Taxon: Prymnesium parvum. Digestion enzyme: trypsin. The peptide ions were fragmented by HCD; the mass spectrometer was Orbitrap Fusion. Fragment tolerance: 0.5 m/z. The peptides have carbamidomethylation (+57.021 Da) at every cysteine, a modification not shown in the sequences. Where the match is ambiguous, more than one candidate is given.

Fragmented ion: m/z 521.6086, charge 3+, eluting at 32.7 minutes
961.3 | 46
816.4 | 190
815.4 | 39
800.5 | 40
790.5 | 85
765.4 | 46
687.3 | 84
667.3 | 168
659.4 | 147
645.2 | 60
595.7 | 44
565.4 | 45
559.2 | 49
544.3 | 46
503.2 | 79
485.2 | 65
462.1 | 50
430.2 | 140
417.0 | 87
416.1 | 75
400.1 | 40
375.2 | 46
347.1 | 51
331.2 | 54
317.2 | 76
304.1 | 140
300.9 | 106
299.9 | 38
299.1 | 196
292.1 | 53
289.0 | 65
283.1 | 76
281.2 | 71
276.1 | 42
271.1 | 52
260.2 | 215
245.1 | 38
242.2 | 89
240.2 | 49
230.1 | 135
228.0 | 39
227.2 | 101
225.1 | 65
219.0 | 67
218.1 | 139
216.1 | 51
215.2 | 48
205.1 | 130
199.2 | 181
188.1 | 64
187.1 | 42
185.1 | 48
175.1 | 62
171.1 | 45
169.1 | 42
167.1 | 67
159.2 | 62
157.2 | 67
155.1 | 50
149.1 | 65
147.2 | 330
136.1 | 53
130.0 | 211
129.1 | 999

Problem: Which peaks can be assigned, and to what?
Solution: y1 +K = 147.2, y2 +I = 260.2, y3^2 +L = 187.1, y6 +TNA = 659.4, y7 +M = 790.5, y12^2 = 667.3, b2 +TK = 230.1, b4 +AD = 416.1, b6 +ND = 645.2, b9^2 +KMT = 503.2, y1-H2O = 129.1, y2-H2O = 242.2, b3-H2O = 283.1

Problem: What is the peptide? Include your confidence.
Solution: TKADNDKMTNALIK, confident

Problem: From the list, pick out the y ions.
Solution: y1, y2, y3, y6, y7 and y12.

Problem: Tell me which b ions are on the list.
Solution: b2, b4, b6 and b9.